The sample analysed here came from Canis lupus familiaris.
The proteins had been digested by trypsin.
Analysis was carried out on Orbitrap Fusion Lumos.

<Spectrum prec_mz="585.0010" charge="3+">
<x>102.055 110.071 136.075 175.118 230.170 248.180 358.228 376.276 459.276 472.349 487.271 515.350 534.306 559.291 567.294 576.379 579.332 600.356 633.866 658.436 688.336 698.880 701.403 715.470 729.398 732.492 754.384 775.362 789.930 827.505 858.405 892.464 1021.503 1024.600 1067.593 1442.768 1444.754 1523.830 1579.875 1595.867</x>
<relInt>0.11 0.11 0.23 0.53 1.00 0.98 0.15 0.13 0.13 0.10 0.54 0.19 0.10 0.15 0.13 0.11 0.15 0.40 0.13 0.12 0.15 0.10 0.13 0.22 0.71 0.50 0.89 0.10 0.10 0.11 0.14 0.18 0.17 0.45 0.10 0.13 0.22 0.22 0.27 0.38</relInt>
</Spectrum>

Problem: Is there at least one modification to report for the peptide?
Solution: Yes, namely a TMT 6/10/11-plex tag on the N-terminus and a TMT 6/10/11-plex tag on K10.

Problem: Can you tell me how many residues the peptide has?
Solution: 11 residues.

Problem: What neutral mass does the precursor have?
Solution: 1751.981 Da, obtained as 3 × (m/z − 1.00728).

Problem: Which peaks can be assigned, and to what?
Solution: 175.118 (y1 +R); 732.492 (y4 +SLK[+229.1629]); 1024.600 (y6 +YE); 633.866 (y8²⁺ +LE); 358.228 (b2 +[+229.1629]-GA); 487.271 (b3 +E); 600.356 (b4 +L); 729.398 (b5 +E); 892.464 (b6 +Y); 1021.503 (b7 +E); 515.350 (y2-NH3); 715.470 (y4-NH3); 459.276 (a3); 701.403 (a5); 579.332 (p-NH3³⁺); 102.055 (imm E); 136.075 (imm Y); 230.170 (whole tag)

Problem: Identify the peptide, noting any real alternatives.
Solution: [+229.1629]-GAELEYESLK[+229.1629]R (99%)